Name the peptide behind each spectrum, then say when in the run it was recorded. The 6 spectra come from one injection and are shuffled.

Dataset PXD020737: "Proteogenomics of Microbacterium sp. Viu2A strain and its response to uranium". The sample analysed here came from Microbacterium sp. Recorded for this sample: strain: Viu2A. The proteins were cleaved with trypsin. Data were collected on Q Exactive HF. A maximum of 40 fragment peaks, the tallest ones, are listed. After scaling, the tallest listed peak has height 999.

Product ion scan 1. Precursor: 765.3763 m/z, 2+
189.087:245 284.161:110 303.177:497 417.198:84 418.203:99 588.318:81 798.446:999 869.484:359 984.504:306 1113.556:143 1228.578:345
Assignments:
m/z 303.177: y2 +QR
m/z 418.203: y3 +D
m/z 798.446: y7
m/z 869.484: y8 +A
m/z 984.504: y9 +D
m/z 1113.556: y10 +E
m/z 1228.578: y11 +D
m/z 189.087: b2 +TS
m/z 417.198: b4 +LD
m/z 284.161: b3-H2O
Potential peptides:
- TSLDEDAPLAVDQR (confidence 99%)
Elution time: 60.8 minutes

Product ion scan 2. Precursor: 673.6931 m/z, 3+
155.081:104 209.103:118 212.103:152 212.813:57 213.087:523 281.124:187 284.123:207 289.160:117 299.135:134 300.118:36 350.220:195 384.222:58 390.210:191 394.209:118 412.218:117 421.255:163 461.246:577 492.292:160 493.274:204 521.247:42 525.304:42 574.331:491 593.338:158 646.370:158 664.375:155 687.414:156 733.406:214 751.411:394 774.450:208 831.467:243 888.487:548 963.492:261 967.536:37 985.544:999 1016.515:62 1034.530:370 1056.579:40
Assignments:
m/z 289.160: y3 +GGR
m/z 390.210: y4 +T
m/z 461.246: y5 +A
m/z 574.331: y6 +I
m/z 687.414: y7 +L
m/z 774.450: y8 +S
m/z 831.467: y9 +G
m/z 888.487: y10 +G
m/z 985.544: y11 +P
m/z 493.274: y11++
m/z 1056.579: y12 +A
m/z 350.220: b3 +LVH
m/z 421.255: b4 +A
m/z 492.292: b5 +A
m/z 593.338: b6 +T
m/z 664.375: b7 +A
m/z 751.411: b8 +S
m/z 963.492: b10 +PD
m/z 1034.530: b11 +A
m/z 967.536: y11-H2O
m/z 646.370: b7-H2O
m/z 733.406: b8-H2O
m/z 1016.515: b11-H2O
m/z 155.081: internal PG
m/z 209.103: internal HA
m/z 212.103: internal PGG
m/z 213.087: internal PD
m/z 284.123: internal PDA
m/z 299.135: internal PGGS
m/z 300.118: internal SPD
m/z 412.218: internal PGGSL
m/z 525.304: internal PGGSLI
Potential peptides:
- LVHAATASPDAPGGSLIATGGR (confidence 99%)
Elution time: 52.8 minutes

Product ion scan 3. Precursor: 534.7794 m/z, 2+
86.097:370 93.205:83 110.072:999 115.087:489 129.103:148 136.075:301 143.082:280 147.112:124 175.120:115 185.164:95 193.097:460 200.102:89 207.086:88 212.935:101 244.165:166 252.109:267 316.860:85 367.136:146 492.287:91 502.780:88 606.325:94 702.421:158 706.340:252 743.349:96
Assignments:
m/z 147.112: y1 +K
m/z 492.287: y4 +VM[Oxidation]V
m/z 702.421: y6 +PI
m/z 252.109: b2 +HN
m/z 367.136: b3 +D
m/z 129.103: y1-H2O
m/z 502.780: parent-CH4SO++
m/z 86.097: immonium L/I
m/z 110.072: immonium H
Potential peptides:
- HNDPIVM[Oxidation]VK (confidence 99%)
Elution time: 26.3 minutes

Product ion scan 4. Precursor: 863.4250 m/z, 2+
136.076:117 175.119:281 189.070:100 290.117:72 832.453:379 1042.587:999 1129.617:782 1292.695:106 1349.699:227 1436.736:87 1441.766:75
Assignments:
m/z 175.119: y1 +R
m/z 832.453: y8
m/z 1042.587: y10 +PI
m/z 1129.617: y11 +S
m/z 1292.695: y12 +Y
m/z 189.070: b2 +GM
m/z 290.117: b3 +T
m/z 1349.699: b14
m/z 136.076: immonium Y
Potential peptides:
- GMTSGYSPIGATIISDR (confidence 99%)
Elution time: 82.4 minutes

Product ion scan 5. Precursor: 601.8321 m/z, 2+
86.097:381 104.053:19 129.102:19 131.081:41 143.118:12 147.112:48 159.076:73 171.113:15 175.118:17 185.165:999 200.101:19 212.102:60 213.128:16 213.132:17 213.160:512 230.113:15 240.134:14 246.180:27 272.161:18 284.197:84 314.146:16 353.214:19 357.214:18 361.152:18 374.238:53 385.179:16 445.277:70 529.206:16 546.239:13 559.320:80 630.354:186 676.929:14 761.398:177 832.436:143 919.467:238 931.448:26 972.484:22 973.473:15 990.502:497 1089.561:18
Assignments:
m/z 147.112: y1 +K
m/z 246.180: y2 +V
m/z 374.238: y3 +Q
m/z 445.277: y4 +A
m/z 559.320: y5 +N
m/z 630.354: y6 +A
m/z 761.398: y7 +M
m/z 832.436: y8 +A
m/z 919.467: y9 +S
m/z 990.502: y10 +A
m/z 1089.561: y11 +V
m/z 213.160: b2 +LV
m/z 284.197: b3 +A
m/z 129.102: y1-H2O
m/z 357.214: y3-NH3
m/z 972.484: y10-H2O
m/z 973.473: y10-NH3
m/z 353.214: b4-H2O
m/z 185.165: a2
m/z 131.081: internal AS-CO
m/z 143.118: internal VA-CO
m/z 159.076: internal AS
m/z 171.113: internal VA
m/z 200.101: internal AQ
m/z 212.102: internal ASA-H2O
m/z 230.113: internal ASA
m/z 314.146: internal NAQ
m/z 361.152: internal ASAM
m/z 385.179: internal ANAQ
m/z 86.097: immonium L/I
m/z 104.053: immonium M
Potential peptides:
- LVASAMANAQVK (confidence 99%)
Elution time: 42.3 minutes

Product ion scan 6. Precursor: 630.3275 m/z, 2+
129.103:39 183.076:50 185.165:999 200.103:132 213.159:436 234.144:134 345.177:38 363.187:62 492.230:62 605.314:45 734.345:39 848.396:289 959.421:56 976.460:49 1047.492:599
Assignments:
m/z 234.144: y2 +SK
m/z 363.187: y3 +E
m/z 492.230: y4 +E
m/z 605.314: y5 +L
m/z 734.345: y6 +E
m/z 848.396: y7 +N
m/z 976.460: y8 +Q
m/z 1047.492: y9 +A
m/z 213.159: b2 +LV
m/z 129.103: y1-H2O
m/z 345.177: y3-H2O
m/z 959.421: y8-NH3
m/z 185.165: a2
m/z 200.103: internal AQ
Potential peptides:
- LVAQNELEESK (confidence 99%)
Elution time: 36.4 minutes